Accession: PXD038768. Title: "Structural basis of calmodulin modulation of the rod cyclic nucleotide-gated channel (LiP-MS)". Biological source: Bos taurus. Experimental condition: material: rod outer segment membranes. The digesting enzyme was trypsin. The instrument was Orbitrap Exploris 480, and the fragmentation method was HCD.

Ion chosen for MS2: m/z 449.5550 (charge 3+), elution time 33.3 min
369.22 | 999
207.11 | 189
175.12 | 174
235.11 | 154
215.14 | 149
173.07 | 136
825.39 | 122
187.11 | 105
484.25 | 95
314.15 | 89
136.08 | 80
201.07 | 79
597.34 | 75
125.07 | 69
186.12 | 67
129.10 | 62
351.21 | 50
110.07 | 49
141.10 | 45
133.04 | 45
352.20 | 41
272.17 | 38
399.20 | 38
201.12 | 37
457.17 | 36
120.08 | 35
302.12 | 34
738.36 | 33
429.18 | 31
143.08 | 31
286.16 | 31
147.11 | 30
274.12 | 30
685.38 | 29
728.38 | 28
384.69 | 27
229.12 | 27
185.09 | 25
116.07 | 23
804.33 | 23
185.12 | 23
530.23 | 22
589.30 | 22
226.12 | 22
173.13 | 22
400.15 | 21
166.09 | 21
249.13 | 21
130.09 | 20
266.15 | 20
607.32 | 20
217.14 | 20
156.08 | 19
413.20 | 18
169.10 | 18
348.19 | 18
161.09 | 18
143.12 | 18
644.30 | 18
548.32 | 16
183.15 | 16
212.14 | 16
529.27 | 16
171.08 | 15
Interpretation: (+57.02)-KFPLC(+57.02)DGSHTK (0.25) or K(+57.02)FPLC(+57.02)DGSHTK (0.15) or other (0.60)
Fragment annotation for the first candidate: {"147.11": "y1+", "529.27": "y5+", "644.30": "y6+", "804.33": "y7+", "186.12": "b1+", "272.17": "b4++", "129.10": "y1-H2O+", "130.09": "y1-NH3+", "116.07": "y2-NH3++", "207.11": "b3-NH3++", "110.07": "Imm-H", "120.08": "Imm-F", "133.04": "Imm-C(cam)"}